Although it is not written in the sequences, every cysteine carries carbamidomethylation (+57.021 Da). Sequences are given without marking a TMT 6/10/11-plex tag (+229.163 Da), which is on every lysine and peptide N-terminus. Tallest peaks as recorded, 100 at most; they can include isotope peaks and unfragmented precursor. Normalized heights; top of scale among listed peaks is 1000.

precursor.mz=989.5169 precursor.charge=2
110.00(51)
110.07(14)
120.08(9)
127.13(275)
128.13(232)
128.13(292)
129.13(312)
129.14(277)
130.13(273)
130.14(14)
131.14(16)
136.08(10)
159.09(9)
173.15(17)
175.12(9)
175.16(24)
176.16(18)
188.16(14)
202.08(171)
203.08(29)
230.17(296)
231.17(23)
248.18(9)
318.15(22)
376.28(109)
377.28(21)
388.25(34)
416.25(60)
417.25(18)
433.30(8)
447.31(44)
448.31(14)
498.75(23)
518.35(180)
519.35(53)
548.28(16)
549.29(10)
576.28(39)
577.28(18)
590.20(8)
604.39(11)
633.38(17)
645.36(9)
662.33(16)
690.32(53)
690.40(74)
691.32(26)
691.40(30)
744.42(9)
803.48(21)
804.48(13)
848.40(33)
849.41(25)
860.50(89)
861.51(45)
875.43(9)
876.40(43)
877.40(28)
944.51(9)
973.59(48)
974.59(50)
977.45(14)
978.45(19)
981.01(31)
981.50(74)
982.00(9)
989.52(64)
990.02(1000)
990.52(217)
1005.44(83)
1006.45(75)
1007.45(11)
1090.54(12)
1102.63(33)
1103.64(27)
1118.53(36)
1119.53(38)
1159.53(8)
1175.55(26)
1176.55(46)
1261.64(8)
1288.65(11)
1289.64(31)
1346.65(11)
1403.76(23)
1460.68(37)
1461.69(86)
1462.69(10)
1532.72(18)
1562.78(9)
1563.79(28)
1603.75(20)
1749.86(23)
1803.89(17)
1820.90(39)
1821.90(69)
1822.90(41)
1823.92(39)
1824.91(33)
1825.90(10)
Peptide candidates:
1. WCNWELGLGDAAK - near certain
Mods: only the fixed ones | Monoisotopic mass: 1977.0184 Da | Mass error: +0.4 ppm | Matched intensity: 61% | Source protein: TIR domain-containing protein (SAMN05421785_101671, A0A1N7KQW0) | Location: 110-122 | Observed mass: 1977.019 Da | Order taken from the database: none
Marked peaks: 129.13: reporter ion; 230.17: tag ion; 128.13: reporter ion; 129.14: reporter ion; 127.13: reporter ion; 130.13: reporter ion; 128.13: reporter ion; 518.35: y3; 376.28: y1; 860.50: y7; 1005.44: b5; 1006.45: b5 iso1; 690.40: y5; 989.52: parent^2; 416.25: b1; 519.35: y3 iso1; 690.32: b3; 974.59: y8 iso1; 973.59: y8; 861.51: y7 iso1; 447.31: y2; 876.40: b4; 576.28: b2; 1119.53: b6 iso1; 1460.68: b10; 1118.53: b6; 388.25: a1; 848.40: a4; 1102.63: y9; 981.01: parent-NH3^2; 691.40: y5 iso1; 877.40: b4 iso1; 1103.64: y9 iso1; 1175.55: b7; 691.32: b3 iso1; 849.41: a4 iso1; 231.17: tag ion iso1; 803.48: y6; 377.28: y1 iso1; 577.28: b2 iso1; 417.25: b1 iso1; 633.38: y4; 131.14: reporter ion; 548.28: a2; 662.33: a3; 448.31: y2 iso1; 130.14: reporter ion; 977.45: a5; 804.48: y6 iso1; 1090.54: a6; 1007.45: b5 iso2; 549.29: a2 iso1; 1562.78: y12; 159.09: W immonium; 590.20: internal-CNWE

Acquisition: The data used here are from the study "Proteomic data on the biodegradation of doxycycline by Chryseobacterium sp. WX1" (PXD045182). The sample is from Chryseobacterium sp. P567. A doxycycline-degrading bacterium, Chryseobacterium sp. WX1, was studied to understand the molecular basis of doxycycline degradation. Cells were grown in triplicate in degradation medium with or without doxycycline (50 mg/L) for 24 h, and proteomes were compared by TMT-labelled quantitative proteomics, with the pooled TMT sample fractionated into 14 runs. Experimental condition: strain: WX1; material: cells; time: 24 h; medium: doxycycline degradation medium. The digestion used trypsin. The instrument in this experiment was Orbitrap Exploris 480; ions were fragmented by HCD.